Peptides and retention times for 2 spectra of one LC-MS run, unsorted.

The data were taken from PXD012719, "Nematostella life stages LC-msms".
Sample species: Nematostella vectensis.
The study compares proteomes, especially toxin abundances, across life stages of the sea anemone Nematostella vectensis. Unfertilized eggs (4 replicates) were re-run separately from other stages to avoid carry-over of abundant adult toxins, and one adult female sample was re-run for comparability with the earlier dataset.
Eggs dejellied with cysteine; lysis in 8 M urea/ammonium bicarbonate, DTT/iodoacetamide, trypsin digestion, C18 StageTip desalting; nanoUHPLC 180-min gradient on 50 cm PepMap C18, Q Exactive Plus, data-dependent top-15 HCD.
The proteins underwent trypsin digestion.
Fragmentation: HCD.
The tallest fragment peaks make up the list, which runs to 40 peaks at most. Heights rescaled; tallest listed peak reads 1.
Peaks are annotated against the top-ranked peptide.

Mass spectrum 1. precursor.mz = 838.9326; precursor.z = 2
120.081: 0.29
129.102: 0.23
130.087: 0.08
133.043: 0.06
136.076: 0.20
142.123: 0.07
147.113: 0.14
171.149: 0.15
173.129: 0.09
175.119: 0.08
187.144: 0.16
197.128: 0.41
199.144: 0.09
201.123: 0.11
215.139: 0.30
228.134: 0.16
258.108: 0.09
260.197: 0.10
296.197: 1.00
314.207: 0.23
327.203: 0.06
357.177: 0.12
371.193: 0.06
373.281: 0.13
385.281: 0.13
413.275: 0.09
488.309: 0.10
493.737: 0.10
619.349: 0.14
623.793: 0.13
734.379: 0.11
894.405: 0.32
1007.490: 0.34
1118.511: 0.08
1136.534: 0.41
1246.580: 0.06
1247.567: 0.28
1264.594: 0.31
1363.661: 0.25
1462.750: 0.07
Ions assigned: y1 +K at 147.113 | y2 +L at 260.197 | y3 +L at 373.281 | y4 +D at 488.309 | y5 +M at 619.349 | y6 +D at 734.379 | y7 +C(cam) at 894.405 | y8 +L at 1007.490 | y9 +E at 1136.534 | y10 +Q at 1264.594 | y11 +V at 1363.661 | b2 +LT at 215.139 | b3 +V at 314.207 | b4 +V at 413.275 | y1-H2O at 129.102 | y1-NH3 at 130.087 | y10-H2O at 1246.580 | y10-NH3 at 1247.567 | y10-H2O^2 at 623.793 | b2-H2O at 197.128 | b3-H2O at 296.197 | a2 at 187.144 | a4 at 385.281 | internal VV-CO at 171.149 | internal TV-CO at 173.129 | internal VV at 199.144 | internal TV at 201.123 | internal VQ at 228.134 | internal QE at 258.108 | internal VVQ at 327.203 | internal VQE at 357.177 | internal QEL at 371.193 | imm. C(cam) at 133.043
First choice: LTVVQELC(cam)DMDLLK (almost certain)
Retention time: 129.7 min

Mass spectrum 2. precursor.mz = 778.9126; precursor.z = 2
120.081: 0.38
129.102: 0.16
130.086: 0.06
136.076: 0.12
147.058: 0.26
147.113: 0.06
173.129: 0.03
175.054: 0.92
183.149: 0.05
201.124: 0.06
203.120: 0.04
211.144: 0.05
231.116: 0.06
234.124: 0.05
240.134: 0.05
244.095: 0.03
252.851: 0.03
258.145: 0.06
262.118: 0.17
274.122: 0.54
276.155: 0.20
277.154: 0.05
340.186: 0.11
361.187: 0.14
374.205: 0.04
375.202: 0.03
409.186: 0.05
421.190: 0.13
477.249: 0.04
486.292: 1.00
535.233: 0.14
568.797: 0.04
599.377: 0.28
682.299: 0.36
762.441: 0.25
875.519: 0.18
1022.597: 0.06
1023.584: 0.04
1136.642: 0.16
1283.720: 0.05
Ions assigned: y1 +K at 147.113 | y2 +E at 276.155 | y4 +PI at 486.292 | y5 +L at 599.377 | y6 +Y at 762.441 | y7 +L at 875.519 | y8 +F at 1022.597 | y9 +N at 1136.642 | b1 +(carb)-M at 175.054 | b2 +V at 274.122 | b3 +F at 421.190 | b4 +N at 535.233 | b5 +F at 682.299 | y1-H2O at 129.102 | y1-NH3 at 130.086 | y2-H2O at 258.145 | a1 at 147.058 | internal LP-CO at 183.149 | internal LP at 211.144 | internal FN-CO at 234.124 | internal FN at 262.118 | internal LY at 277.154 | internal PIE at 340.186 | internal VFN at 361.187 | internal YLP at 374.205 | internal NFL at 375.202 | internal FNF at 409.186 | imm. F at 120.081 | imm. Y at 136.076
First choice: (carb)-MVFNFLYLPIEK (highly likely)
Retention time: 174.3 min